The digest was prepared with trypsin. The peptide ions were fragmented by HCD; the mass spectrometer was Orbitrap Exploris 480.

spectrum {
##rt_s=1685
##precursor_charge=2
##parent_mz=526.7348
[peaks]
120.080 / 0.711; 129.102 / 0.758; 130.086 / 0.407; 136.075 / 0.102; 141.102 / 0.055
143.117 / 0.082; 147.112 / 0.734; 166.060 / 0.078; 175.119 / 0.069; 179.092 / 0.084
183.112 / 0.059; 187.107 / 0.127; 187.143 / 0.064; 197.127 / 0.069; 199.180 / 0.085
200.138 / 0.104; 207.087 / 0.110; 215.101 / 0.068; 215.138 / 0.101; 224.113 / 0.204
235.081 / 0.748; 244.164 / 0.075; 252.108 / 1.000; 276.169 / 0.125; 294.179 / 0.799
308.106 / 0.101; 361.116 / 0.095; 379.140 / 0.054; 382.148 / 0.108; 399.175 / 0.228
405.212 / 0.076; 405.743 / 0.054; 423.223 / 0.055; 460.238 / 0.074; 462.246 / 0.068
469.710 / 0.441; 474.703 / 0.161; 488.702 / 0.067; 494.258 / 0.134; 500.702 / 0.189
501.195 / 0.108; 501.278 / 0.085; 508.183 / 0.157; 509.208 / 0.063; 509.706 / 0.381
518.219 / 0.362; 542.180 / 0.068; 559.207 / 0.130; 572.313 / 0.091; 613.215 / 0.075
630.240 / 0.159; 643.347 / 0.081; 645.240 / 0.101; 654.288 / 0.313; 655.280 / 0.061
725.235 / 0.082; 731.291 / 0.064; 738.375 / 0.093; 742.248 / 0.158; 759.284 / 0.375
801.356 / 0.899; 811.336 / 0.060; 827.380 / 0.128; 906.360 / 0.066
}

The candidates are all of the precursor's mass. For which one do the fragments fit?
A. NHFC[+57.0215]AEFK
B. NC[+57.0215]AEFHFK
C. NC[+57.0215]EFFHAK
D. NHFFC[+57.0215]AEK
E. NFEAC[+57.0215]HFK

A (NHFC[+57.0215]AEFK). Ion matches (b and y): 13 for A, 5 for B, 3 for C, 7 for D and 5 for E.

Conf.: 99%
Interpreted peaks: 147.112 (y1), 294.179 (y2), 423.223 (y3), 494.258 (y4), 654.288 (y5), 801.356 (y6), 469.710 (y7++), 252.108 (b2), 399.175 (b3), 559.207 (b4), 630.240 (b5), 759.284 (b6), 906.360 (b7), 129.102 (y1-H2O), 130.086 (y1-NH3), 276.169 (y2-H2O), 405.212 (y3-H2O), 235.081 (b2-NH3), 382.148 (b3-NH3), 542.180 (b4-NH3), 613.215 (b5-NH3), 224.113 (a2), 731.291 (a6), 518.219 (precursor-NH3++), 308.106 (internal-FC[+57.0215]), 361.116 (internal-C[+57.0215]AE), 379.140 (internal-FC[+57.0215]A), 508.183 (internal-FC[+57.0215]AE), 120.080 (imm F)